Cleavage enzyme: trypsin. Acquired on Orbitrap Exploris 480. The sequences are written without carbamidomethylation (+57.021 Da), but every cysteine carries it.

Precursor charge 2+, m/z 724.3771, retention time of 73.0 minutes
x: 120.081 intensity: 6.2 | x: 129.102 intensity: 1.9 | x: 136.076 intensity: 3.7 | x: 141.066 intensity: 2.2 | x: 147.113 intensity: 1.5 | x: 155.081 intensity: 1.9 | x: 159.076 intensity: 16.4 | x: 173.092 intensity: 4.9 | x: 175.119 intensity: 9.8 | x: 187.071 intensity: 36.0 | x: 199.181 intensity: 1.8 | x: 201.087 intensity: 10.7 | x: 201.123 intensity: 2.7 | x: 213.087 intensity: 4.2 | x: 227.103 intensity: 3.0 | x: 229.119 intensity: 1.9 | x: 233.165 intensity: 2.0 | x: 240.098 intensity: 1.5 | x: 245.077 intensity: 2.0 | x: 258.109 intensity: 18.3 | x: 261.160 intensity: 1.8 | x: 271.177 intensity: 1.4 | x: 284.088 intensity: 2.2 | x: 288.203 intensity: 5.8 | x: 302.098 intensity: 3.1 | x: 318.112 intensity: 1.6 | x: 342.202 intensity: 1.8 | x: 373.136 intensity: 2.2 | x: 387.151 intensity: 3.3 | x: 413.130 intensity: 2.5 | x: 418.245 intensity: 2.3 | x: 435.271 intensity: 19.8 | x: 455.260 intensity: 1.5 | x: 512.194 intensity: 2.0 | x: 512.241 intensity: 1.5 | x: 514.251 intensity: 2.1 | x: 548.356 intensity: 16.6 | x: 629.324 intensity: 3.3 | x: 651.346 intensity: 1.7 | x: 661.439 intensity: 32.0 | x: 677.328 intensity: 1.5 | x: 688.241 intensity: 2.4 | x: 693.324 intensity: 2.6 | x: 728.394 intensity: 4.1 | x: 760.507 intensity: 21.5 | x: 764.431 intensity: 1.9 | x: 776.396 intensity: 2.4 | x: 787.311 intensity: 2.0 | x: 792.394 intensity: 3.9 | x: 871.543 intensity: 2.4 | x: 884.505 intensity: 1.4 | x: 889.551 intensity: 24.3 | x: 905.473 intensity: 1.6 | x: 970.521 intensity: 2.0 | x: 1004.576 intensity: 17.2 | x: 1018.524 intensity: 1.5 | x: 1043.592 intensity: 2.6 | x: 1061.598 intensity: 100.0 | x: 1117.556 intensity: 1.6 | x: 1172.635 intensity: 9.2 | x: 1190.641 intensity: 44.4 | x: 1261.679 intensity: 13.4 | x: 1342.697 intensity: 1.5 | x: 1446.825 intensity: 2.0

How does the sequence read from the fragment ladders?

Taking the precursor at m/z 724.3771 with its charge of 2+, we get a neutral mass of 1446.740 Da.

y series, C-terminal residue first, counted from water plus a proton (19.018):
y1 175.119: +156.101 = R
y2 288.203: +113.084 = L/I
y3 435.271: +147.068 = F
y4 548.356: +113.085 = L/I
y5 661.439: +113.083 = L/I
y6 760.507: +99.068 = V
y7 889.551: +129.044 = E
y8 1004.576: +115.025 = D
y9 1061.598: +57.022 = G
y10 1190.641: +129.043 = E
y11 1261.679: +71.038 = A
Subtract the last y ion from the whole peptide (MH+): 186.07 = possibly W, or A + D, or E + G (order not shown)

b series, read from the N-terminus, beginning at a proton (1.007):
b 187.071: +186.064 = possibly W, or A + D, or E + G (order not shown)
b 258.109: +71.038 = A
b 387.151: +129.042 = E
b 688.241: +301.090 = possibly D + W (order not shown)
b 787.311: +99.070 = V

Together the steps give (186.064 Da)AEGDEVLLFLR, with each open stretch written as its mass. I and L are not distinguished.

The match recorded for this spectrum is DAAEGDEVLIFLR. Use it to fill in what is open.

Gap 186.064 -> DA (186.064)
Total: 1446.735 Da calculated, 1446.740 Da from the precursor.

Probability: 99%
What each peak is: 1061.598: y9, 1190.641: y10, 187.071: b2, 661.439: y5, 889.551: y7, 760.507: y6, 435.271: y3, 258.109: b3, 1004.576: y8, 548.356: y4, 159.076: a2, 1261.679: y11, 201.087: internal-AE, 175.119: y1, 1172.635: y10-H2O, 120.081: imm(F), 288.203: y2, 173.092: internal-AE-CO, 387.151: b4, 302.098: internal-EGD, 201.123: internal-EV-CO, 1043.592: y9-H2O, 688.241: b7, 871.543: y7-H2O, 418.245: y3-NH3, 373.136: internal-AEGD, 284.088: internal-EGD-H2O, 233.165: internal-IF-CO, 787.311: b8, 245.077: internal-DE, 229.119: internal-EV, 261.160: internal-IF, 342.202: internal-EVL, 240.098: b3-H2O, 271.177: y2-NH3
Apparently also in the isolation window: ADMVDDPELM[Oxidation]ELVEM[Oxidation]EIR [z=3] - 318.112: b3, 693.324: y5, 792.394: y6, 905.473: y7